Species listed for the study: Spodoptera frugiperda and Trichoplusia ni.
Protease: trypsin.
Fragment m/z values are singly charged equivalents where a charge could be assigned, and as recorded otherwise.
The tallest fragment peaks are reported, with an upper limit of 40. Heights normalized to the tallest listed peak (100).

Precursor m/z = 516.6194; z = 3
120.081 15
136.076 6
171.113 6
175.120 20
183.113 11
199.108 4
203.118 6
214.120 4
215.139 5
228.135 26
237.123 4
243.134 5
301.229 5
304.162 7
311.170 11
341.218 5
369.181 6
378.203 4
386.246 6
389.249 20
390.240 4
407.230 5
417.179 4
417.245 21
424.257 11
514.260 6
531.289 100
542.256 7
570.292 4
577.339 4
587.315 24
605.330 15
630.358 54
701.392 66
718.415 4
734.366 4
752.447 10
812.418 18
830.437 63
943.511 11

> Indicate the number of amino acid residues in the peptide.
Peptide length = 13 residues.

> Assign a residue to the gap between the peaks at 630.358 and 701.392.
With a residue mass of 71.037, alanine (A) matches the gap of 71.034.

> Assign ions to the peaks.
531.29 y4, 701.39 y6, 830.44 y7, 630.36 y5, 228.14 b2, 587.32 b5-H2O, 417.25 y3, 175.12 y1, 605.33 b5, 424.26 b4-H2O, 304.16 y2, 171.11 int AV, 514.26 y4-NH3, 136.08 imm Y, 215.14 int LT, 341.22 b3, 243.13 int IE, 718.42 b6, 378.20 int LTY, 214.12 int VN

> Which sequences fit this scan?
1. LNLTYIEAVNLER - 99%

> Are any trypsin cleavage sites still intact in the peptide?
There are none.

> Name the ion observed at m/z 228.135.
m/z 228.135: b2, the first 2 residues (LN), charge 1+.

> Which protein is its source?
CTP synthase (LOC118268321, A0A9R0D3D2, Spodoptera frugiperda), residues 336 to 348 (other genes whose proteins hold it: 2).

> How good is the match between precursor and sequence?
Calculated m/z 516.6191 implies an error of +0.6 ppm.